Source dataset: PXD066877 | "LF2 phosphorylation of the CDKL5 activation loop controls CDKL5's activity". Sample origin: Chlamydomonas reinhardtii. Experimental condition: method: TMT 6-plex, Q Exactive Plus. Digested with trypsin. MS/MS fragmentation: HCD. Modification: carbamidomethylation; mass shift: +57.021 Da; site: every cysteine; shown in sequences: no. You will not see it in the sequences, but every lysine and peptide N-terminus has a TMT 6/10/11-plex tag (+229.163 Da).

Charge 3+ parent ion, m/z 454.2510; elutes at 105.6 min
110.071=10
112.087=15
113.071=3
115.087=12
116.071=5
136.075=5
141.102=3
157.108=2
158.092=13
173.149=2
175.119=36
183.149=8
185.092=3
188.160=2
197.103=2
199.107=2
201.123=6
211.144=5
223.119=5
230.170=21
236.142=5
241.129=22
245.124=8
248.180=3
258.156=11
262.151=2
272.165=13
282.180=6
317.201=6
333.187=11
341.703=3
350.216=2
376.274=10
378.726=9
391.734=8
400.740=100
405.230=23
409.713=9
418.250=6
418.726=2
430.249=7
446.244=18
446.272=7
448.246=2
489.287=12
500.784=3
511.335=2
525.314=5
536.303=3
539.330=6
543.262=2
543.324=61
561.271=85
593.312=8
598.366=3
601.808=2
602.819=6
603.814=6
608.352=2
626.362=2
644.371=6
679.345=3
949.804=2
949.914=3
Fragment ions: 175.119 [y1 +R] | 262.151 [y2 +S] | 333.187 [y3 +A] | 446.272 [y4 +I] | 543.324 [y5 +P] | 272.165 [y5 2+] | 350.216 [y6 2+ +R] | 400.740 [y7 2+ +T] | 317.201 [b1 +S] | 446.244 [b2 +E] | 561.271 [b3 +N(+0.98)] | 409.713 [b5 2+ +TR] | 157.108 [y1-H2O] | 158.092 [y1-NH3] | 245.124 [y2-NH3] | 525.314 [y5-H2O] | 341.703 [y6-NH3 2+] | 391.734 [y7-H2O 2+] | 543.262 [b3-H2O] | 418.250 [a2] | 448.246 [parent-H2O 3+] | 183.149 [internal-PI-CO] | 211.144 [internal-PI] | 258.156 [internal-TR] | 282.180 [internal-PIA] | 112.087 [imm R-NH3] | 230.170 [whole tag]
Suggested sequence: SEN(+0.98)TRPIASR - 99%
Molecular formula: C53[13C]4H98N17[15N]O20
Precursor error: +0.2 ppm
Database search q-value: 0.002
Source protein: Uncharacterized protein (CHLRE_09g389150v5, A0A2K3DDM6)
Residues: 119-128
Protein's organism: Chlamydomonas reinhardtii
Neutral mass: 1359.731 Da
Residues whose order the peaks leave open: none